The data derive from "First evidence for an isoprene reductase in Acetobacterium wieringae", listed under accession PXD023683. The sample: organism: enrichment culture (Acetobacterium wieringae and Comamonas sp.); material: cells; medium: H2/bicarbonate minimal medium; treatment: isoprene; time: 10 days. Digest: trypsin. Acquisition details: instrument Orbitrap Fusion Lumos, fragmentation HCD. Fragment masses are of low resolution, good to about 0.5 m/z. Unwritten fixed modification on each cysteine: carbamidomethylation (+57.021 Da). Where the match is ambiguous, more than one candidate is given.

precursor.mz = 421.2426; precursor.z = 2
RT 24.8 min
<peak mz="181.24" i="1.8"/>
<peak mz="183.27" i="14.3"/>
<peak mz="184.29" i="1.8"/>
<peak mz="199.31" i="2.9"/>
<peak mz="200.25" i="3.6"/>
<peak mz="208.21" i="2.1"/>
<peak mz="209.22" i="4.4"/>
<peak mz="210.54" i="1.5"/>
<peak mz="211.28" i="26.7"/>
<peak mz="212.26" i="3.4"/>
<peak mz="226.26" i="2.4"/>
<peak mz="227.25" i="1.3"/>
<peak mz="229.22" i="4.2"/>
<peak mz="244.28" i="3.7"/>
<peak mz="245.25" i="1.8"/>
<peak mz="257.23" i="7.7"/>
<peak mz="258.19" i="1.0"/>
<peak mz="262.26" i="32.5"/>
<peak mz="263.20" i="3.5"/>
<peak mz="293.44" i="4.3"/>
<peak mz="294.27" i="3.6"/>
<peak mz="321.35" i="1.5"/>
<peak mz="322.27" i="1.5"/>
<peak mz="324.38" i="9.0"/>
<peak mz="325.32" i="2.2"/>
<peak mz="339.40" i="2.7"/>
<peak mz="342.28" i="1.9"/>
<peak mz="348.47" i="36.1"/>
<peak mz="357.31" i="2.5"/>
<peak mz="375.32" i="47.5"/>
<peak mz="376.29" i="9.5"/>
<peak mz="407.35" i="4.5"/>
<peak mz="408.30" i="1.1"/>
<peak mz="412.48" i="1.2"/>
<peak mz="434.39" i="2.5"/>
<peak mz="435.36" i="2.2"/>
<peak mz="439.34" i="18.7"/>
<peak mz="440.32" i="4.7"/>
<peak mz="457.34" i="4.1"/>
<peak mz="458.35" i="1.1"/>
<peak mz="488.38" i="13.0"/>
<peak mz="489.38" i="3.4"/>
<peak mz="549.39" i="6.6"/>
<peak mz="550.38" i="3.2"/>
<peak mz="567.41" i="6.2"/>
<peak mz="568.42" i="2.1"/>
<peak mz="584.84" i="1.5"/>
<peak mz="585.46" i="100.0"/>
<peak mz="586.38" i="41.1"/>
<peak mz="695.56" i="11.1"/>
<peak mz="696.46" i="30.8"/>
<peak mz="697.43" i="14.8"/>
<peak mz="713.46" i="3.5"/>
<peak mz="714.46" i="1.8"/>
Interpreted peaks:
a3	229.22
y2-H2O	244.28
b3	257.23
y2	262.26
y3	375.32
y3 M+1	376.29
a5	439.34
y4	488.38
y4 M+1	489.38
y5-H2O	567.41
y5	585.46
y5 M+1	586.38
b7 or y6-H2O	695.56
y6-NH3	696.46
y6-NH3 M+1	697.43
y6	713.46
y6 M+1	714.46
Candidates:
  GAQPIIDK (99%)
Precursor error: +0.2 ppm
Intensity explained: 67%
Backbone bonds with an ion: 5 of 7